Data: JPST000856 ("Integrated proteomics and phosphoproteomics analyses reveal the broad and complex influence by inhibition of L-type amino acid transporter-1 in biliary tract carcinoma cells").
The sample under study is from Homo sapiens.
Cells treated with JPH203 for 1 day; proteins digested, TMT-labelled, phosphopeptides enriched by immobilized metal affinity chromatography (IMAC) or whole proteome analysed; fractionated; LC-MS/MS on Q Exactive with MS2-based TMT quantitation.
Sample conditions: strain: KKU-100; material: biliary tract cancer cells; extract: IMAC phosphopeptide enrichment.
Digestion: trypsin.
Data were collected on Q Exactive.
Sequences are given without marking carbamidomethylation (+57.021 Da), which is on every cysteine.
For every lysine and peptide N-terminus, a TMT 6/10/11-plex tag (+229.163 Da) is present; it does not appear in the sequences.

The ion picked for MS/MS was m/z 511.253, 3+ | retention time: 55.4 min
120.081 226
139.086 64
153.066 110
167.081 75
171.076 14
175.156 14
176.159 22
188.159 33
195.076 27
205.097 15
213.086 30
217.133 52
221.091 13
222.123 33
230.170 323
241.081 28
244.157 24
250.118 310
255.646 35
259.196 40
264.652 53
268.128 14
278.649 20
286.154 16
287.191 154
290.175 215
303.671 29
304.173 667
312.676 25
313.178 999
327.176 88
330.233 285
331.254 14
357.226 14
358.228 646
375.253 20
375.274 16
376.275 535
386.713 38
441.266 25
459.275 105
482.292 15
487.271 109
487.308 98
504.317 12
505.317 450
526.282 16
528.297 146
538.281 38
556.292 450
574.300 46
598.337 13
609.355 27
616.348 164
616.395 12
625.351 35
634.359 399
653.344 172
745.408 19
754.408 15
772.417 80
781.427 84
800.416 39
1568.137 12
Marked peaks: 120.081 -> immonium F; 230.170 -> cleaved tag; 244.157 -> y_2-H2O++; 259.196 -> a_1; 287.191 -> b_1; 330.233 -> a_2; 358.228 -> b_2; 376.275 -> y_1; 459.275 -> a_3; 487.271 -> b_3; 487.308 -> y_2-H2O; 505.317 -> y_2; 556.292 -> b_4-H3PO4; 616.348 -> y_3-H2O; 634.359 -> y_3; 653.344 -> b_5-H3PO4; 781.427 -> y_4; 800.416 -> b_6-H3PO4
Putative IDs:
1) GAES[Phospho]PFEEK [99%]
PTMs: phosphorylation on S4
Molecular formula: C59[13C]8H105N12[15N]2O24P
Share of listed intensity explained: 54%
Backbone bonds with an ion: 7 of 8
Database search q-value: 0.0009
Stretches of unproven order: S4-P5